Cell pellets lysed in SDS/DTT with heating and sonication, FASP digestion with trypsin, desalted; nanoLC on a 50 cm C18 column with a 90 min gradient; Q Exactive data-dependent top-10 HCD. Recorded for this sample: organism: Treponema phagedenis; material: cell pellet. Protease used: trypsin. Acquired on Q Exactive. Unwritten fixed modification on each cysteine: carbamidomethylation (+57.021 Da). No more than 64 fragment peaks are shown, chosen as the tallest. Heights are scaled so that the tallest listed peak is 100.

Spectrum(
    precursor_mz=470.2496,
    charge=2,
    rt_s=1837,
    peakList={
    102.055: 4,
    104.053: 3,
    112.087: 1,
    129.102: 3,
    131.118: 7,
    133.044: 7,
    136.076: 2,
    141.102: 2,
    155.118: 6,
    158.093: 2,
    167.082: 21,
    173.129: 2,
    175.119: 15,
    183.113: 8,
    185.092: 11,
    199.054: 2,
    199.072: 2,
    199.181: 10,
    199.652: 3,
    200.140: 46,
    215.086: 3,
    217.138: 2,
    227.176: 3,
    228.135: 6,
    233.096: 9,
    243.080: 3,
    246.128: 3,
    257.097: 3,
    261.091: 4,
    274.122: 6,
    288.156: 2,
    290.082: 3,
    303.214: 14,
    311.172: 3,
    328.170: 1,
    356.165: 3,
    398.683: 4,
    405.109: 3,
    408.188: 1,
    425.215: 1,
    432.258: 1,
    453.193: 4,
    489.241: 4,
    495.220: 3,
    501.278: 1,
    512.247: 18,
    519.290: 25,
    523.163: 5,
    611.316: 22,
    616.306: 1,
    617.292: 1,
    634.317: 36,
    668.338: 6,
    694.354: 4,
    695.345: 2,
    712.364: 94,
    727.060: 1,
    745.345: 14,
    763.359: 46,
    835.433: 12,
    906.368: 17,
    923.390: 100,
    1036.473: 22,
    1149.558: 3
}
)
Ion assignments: 175.119 -> y1 +R; 425.215 -> y3 +YS; 512.247 -> y4 +S; 611.316 -> y5 +V; 712.364 -> y6 +T; 228.135 -> b2 +NI; 158.093 -> y1-NH3; 408.188 -> y3-NH3; 495.220 -> y4-NH3; 694.354 -> y6-H2O; 311.172 -> b3-H2O; 200.140 -> a2; 288.156 -> internal TVS; 112.087 -> R-NH3 immonium; 136.076 -> Y immonium
Proposed peptide: NITVSYSR
Confidence: near certain, 99%
Mods: none; Formula: C40H66N12O14; Calculated monoisotopic mass: 938.4821 Da; Precursor error: +2.7 ppm; Backbone bonds with an ion: 5 of 7; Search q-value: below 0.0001; Precursor neutral mass: 938.485 Da
Looks chimeric with: EMILCEDSEKR [z=3] - 261.091 -> b2; 303.214 -> y2; 432.258 -> y3; 519.290 -> y4; 634.317 -> y5; 763.359 -> y6; 923.390 -> y7; 1036.473 -> y8; 1149.558 -> y9